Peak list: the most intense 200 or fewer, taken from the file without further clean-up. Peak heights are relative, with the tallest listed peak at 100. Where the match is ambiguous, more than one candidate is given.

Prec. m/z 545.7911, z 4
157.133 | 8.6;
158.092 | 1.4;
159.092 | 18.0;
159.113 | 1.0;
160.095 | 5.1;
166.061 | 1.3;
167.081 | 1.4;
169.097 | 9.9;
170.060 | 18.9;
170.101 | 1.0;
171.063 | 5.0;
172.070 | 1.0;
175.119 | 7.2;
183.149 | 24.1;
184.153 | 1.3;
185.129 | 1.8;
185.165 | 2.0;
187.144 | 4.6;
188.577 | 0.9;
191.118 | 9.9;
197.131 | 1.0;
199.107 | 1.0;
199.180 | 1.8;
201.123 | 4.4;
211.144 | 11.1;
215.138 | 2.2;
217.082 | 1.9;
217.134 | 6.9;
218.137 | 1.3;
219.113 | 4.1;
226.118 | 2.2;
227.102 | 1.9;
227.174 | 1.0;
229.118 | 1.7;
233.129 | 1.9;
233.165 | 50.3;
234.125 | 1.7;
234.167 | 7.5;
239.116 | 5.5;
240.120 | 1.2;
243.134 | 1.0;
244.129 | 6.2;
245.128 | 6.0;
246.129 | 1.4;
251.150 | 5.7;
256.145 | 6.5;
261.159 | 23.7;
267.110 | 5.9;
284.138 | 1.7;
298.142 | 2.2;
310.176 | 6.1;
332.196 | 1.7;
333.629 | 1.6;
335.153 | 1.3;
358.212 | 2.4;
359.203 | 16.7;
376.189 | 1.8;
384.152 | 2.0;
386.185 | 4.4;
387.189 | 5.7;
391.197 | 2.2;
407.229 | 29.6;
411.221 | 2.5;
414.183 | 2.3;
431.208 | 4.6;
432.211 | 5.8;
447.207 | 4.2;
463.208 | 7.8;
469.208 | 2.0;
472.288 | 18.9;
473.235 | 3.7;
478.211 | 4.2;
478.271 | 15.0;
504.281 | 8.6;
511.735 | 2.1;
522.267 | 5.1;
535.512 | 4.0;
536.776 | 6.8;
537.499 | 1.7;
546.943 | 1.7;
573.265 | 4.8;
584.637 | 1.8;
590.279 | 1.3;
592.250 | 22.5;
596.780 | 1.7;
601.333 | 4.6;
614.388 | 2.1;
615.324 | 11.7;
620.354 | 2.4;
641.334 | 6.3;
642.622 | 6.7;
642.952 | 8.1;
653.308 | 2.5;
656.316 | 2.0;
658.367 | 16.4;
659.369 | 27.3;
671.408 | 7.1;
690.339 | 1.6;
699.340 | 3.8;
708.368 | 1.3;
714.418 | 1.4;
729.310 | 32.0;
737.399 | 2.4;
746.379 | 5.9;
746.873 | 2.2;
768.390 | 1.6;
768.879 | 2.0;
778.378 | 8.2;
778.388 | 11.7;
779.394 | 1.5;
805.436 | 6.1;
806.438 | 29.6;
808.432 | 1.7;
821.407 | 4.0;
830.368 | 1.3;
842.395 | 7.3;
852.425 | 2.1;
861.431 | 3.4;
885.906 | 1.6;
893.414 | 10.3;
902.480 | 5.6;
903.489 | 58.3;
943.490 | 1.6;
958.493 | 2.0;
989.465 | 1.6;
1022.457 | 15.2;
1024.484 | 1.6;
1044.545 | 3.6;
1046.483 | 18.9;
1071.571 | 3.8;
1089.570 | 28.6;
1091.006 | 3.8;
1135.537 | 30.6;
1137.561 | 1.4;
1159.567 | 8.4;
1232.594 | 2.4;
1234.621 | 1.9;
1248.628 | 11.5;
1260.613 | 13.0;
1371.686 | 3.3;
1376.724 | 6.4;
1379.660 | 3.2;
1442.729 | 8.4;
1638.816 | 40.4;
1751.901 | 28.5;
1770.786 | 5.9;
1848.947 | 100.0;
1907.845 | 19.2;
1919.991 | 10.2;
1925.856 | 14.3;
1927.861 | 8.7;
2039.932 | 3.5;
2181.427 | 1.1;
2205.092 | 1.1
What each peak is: 233.165 (a_2); 234.167 (a_2 iso1); 261.159 (b_2); 310.176 (y_2); 332.196 (b_3); 358.212 (int(PLF)); 376.189 (int(LFD)); 391.197 (int(FDK)); 407.229 (y_3); 447.207 (y_7²⁺); 478.271 (y_4); 504.281 (int(LFDK)); 511.735 (y_8²⁺); 584.637 (y_14³⁺); 601.333 (int(PLFDK)); 615.324 (y_5); 714.418 (int(PLFDKI)); 746.379 (y_12²⁺); 778.388 (y_6); 779.394 (y_6 iso1); 893.414 (y_7); 1022.457 (y_8); 1135.537 (y_9); 1248.628 (y_10); 1376.724 (y_11); 1638.816 (y_13); 1751.901 (y_14); 1848.947 (y_15); 1919.991 (y_16)
Proposed sequence: LFAPLFDKIIEDYHAPYK
ID confidence: near certain
Could also be: n/a
Formula: C107H154N22O27 | Precursor error: -0.0 ppm | Bonds covered: 15 of 17 | Order taken from the database: L1-F2, Y17-K18

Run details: Sampled organism(s): Nematostella vectensis. Peptides were produced with trypsin as the protease. Instrument for these spectra: Q Exactive. Processing: isotope clusters collapsed and converted to charge 1; other peaks left as measured.